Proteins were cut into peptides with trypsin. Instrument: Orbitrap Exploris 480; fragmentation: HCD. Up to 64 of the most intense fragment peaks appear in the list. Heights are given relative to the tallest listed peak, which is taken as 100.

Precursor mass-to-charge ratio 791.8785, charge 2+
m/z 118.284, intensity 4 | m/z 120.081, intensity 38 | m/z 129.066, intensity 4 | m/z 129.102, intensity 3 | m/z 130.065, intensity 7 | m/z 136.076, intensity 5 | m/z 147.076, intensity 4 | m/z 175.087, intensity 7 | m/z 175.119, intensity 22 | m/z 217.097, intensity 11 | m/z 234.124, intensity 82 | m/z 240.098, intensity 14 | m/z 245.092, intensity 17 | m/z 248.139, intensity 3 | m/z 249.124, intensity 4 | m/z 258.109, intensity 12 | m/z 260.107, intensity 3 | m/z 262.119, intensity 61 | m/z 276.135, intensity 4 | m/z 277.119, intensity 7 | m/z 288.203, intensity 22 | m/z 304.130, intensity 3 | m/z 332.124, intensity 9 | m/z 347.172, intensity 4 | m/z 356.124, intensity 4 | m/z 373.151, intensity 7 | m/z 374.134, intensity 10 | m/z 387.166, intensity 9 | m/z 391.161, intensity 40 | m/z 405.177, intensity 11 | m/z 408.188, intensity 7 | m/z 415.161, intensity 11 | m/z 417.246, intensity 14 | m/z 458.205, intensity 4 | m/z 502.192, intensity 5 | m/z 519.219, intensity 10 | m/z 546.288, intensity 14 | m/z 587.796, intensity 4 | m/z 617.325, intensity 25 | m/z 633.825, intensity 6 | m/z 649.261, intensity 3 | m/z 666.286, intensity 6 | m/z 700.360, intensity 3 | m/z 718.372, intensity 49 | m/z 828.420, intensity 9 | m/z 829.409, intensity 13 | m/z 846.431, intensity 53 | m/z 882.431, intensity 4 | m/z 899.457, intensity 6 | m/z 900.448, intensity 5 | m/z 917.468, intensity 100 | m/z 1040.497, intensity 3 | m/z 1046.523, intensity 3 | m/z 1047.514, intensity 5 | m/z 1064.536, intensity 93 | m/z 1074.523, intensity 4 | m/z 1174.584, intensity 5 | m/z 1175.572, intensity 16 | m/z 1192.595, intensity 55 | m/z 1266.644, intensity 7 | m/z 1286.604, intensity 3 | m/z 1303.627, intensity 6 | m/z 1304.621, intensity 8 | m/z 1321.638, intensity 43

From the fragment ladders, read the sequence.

From precursor m/z 791.8785 and charge 2+, the neutral mass comes to 1581.742 Da.

Reading from the C-terminal end, the y series starts at water plus a proton (19.018):
y1 175.119: +156.101 = R
y2 288.203: +113.084 = L/I
y3 417.246: +129.043 = E
y4 546.288: +129.042 = E
y5 617.325: +71.037 = A
y6 718.372: +101.047 = T
y7 846.431: +128.059 = Q
y8 917.468: +71.037 = A
y9 1064.536: +147.068 = F
y10 1192.595: +128.059 = Q
y11 1321.638: +129.043 = E
Last y -> MH+ (whole peptide): 261.11 = maybe F + N; order not shown

b ladder from the N-terminus, baseline proton = 1.007:
b2 262.119: +261.112 = maybe F + N; order not shown
b3 391.161: +129.042 = E
b4 519.219: +128.058 = Q
b5 666.286: +147.067 = F

Combined: (261.112 Da)EQFAQTAEELR. These steps give only the mass of each gap. L is written for L/I.

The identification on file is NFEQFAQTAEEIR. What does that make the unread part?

The gap of 261.112 is NF, calculated 261.111.
Total: 1581.742 Da calculated, 1581.742 Da from the precursor.

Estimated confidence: high, 99%
Fragment assignments:
| m/z | ion |
|---|---|
| 120.081 | imm(F) |
| 175.119 | y1 |
| 234.124 | a2 |
| 240.098 | int. EQ-H2O |
| 245.092 | b2-NH3 |
| 248.139 | int. QF-CO |
| 249.124 | int. FE-CO |
| 258.109 | int. EQ |
| 262.119 | b2 |
| 276.135 | int. QF |
| 277.119 | int. FE |
| 288.203 | y2 |
| 347.172 | int. QFA |
| 373.151 | b3-H2O |
| 374.134 | b3-NH3 |
| 387.166 | int. FEQ-H2O |
| 391.161 | b3 |
| 405.177 | int. FEQ |
| 417.246 | y3 |
| 502.192 | b4-NH3 |
| 519.219 | b4 |
| 546.288 | y4 |
| 587.796 | y10-H2O²⁺ |
| 617.325 | y5 |
| 649.261 | b5-NH3 |
| 666.286 | b5 |
| 700.360 | y6-H2O |
| 718.372 | y6 |
| 828.420 | y7-H2O |
| 829.409 | y7-NH3 |
| 846.431 | y7 |
| 899.457 | y8-H2O |
| 900.448 | y8-NH3 |
| 917.468 | y8 |
| 1046.523 | y9-H2O |
| 1047.514 | y9-NH3 |
| 1064.536 | y9 |
| 1174.584 | y10-H2O |
| 1175.572 | y10-NH3 |
| 1192.595 | y10 |
| 1303.627 | y11-H2O |
| 1304.621 | y11-NH3 |
| 1321.638 | y11 |